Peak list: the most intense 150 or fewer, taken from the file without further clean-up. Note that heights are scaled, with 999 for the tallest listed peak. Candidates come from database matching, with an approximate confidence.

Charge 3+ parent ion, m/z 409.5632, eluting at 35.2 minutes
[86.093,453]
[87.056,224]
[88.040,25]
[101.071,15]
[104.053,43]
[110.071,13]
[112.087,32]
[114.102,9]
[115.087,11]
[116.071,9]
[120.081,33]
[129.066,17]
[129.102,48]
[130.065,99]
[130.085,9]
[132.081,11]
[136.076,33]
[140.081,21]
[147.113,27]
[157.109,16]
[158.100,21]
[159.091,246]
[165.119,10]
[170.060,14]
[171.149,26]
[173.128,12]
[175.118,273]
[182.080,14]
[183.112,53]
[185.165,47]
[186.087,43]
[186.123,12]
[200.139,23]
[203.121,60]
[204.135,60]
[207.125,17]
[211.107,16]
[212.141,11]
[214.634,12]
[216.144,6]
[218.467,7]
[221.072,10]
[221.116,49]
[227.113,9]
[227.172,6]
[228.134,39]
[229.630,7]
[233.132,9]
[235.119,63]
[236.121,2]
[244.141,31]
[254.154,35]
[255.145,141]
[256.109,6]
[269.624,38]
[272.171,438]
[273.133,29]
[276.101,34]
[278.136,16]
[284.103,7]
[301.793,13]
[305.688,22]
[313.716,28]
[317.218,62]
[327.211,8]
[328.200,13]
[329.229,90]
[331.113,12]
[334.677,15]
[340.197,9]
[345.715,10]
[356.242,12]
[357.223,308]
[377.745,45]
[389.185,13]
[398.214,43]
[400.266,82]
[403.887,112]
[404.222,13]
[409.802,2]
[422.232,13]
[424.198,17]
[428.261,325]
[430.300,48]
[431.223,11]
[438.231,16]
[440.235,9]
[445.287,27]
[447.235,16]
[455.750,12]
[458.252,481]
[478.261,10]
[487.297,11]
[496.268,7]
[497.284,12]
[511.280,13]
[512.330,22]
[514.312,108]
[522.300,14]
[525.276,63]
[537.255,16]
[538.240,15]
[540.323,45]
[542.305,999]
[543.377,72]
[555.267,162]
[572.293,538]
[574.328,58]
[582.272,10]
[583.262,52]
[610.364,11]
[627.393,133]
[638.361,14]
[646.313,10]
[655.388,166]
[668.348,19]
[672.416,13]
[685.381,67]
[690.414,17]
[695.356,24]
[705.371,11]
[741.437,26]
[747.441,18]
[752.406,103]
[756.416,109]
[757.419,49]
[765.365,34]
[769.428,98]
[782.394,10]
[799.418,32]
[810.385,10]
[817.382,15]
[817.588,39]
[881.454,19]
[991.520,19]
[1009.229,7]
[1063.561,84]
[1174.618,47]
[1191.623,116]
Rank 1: RSIANLNWPR
Conf.: 0.99
Modifications: none | Molecular formula: C54H87N19O14 | Calculated mass: 1225.6680 Da | Intensity explained: 66% | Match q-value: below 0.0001
Peak assignments: y1 = 175.118; y2 = 272.171; y3 = 458.252; y3 2+ = 229.630; y4 = 572.293; y5 = 685.381; y6 = 799.418; b2 = 244.141; b3 = 357.223; b4 = 428.261; b4 2+ = 214.634; b5 = 542.305; b6 = 655.388; b6 2+ = 328.200; b7 = 769.428; b8 2+ = 478.261; y1-H2O = 157.109; y2-NH3 = 255.145; y3-NH3 2+ = 221.116; y4-NH3 = 555.267; y4-NH3 2+ = 278.136; y5-NH3 = 668.348; y5-NH3 2+ = 334.677; y6-NH3 = 782.394; b2-NH3 = 227.113; b3-NH3 = 340.197; b5-NH3 = 525.276; b6-NH3 = 638.361; b7-NH3 = 752.406; a2 = 216.144; a3 = 329.229; a4 = 400.266; a5 = 514.312; a6 = 627.393; a7 = 741.437; precursor-NH3 3+ = 403.887; int. AN = 186.087; int. NL-CO = 200.139; int. NL = 228.134; Imm-N = 87.056; Imm-R-NH3 = 112.087; Imm-W = 159.091; precursor-NH3 3+ 13C = 404.222
Probably co-isolated: AGM[Oxidation]IILGK, 2+, precursor 409.74. Ions: b2 = 129.066; y1 = 147.113; y2 = 204.135; b3 = 276.101; y3 = 317.218; b4 = 389.185; y4 = 430.300; y7 = 747.441

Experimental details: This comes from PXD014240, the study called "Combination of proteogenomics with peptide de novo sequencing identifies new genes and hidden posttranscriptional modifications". The sample derives from Sordaria macrospora. Sample details: strain: R19027 (wild type); genotype: wild type; genome: PRJNA391581; material: mycelium; time: 7 days; medium: BMM liquid medium; method: trypsin digestion, pH 8. enzyme=trypsin.